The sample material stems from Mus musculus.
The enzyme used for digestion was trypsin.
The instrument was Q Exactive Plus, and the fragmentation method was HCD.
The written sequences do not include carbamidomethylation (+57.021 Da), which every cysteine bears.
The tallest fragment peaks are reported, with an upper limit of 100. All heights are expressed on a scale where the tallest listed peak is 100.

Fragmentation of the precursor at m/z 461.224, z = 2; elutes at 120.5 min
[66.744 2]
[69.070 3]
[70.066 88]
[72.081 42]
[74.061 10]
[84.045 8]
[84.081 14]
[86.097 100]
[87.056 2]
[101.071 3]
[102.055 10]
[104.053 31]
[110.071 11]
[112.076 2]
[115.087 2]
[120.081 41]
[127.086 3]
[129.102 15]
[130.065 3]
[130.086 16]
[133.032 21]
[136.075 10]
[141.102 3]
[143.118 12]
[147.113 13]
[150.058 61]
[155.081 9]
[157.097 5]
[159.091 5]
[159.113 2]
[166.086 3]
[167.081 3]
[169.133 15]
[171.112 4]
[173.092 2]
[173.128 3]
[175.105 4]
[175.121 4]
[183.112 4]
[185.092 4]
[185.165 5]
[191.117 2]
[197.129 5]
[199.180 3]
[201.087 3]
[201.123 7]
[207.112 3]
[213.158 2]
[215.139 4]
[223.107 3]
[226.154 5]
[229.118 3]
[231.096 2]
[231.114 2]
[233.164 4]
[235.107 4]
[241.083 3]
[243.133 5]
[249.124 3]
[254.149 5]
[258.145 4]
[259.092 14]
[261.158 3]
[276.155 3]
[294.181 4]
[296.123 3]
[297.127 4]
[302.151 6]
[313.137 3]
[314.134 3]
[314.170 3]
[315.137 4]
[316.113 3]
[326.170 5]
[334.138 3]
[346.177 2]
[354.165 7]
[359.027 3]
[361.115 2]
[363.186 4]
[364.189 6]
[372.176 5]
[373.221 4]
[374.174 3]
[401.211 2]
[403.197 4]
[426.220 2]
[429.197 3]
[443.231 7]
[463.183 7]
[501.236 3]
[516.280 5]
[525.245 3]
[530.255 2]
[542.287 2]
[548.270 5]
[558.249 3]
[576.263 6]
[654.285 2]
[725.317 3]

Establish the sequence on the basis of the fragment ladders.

The precursor sits at m/z 461.224 with charge 2+, so the neutral mass is 920.433 Da.

From the C-terminus, the y series, with water plus one proton (19.018) as its origin:
y1 150.058: +131.040 = M
y2 249.124: +99.066 = V
y3 346.177: +97.053 = P
y4 403.197: +57.020 = G
MH+ minus the last y ion: 518.24 = a stretch of undetermined residues

b series from the N-terminal end, starting value H+ (1.007):
b2 259.092: +258.085 = a mass that would fit E + E
b3 372.176: +113.084 = L/I
b5 576.263: +204.087 = a gap that could be F + G
MH+ - H2O - last b ion: 327.17 = a stretch of undetermined residues

The complement of y 403.197 lies 147.07 from b 372.176: F

Together the steps give [258.085]LFGPVM, with each open stretch written as its mass. Read L as L or I.

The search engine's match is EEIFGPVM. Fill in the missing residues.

258.085: EE, 258.085 by calculation
The whole peptide comes to 920.431 Da, against 920.433 measured.

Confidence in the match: 0.98
Peak labels: 86.097: imm. L/I, 70.066: imm. P, 150.058: y1, 72.081: imm. V, 120.081: imm. F, 104.053: imm. M, 169.133: int(PV-28), 259.092: b2, 102.055: a1, 155.081: int(GP), 84.045: imm. E-18, 354.165: b3-18, 302.151: int(FGP), 576.263: b5, 372.176: b3, 548.270: a5, 254.149: int(GPV), 197.129: int(PV), 243.133: int(EI), 233.164: int(IF-28), 403.197: y4, 215.139: int(EI-28), 249.124: y2, 501.236: b4-18, 241.083: b2-18, 261.158: int(IF), 558.249: b5-18, 127.086: int(GP-28), 231.114: y2-18, 346.177: y3, 231.096: a2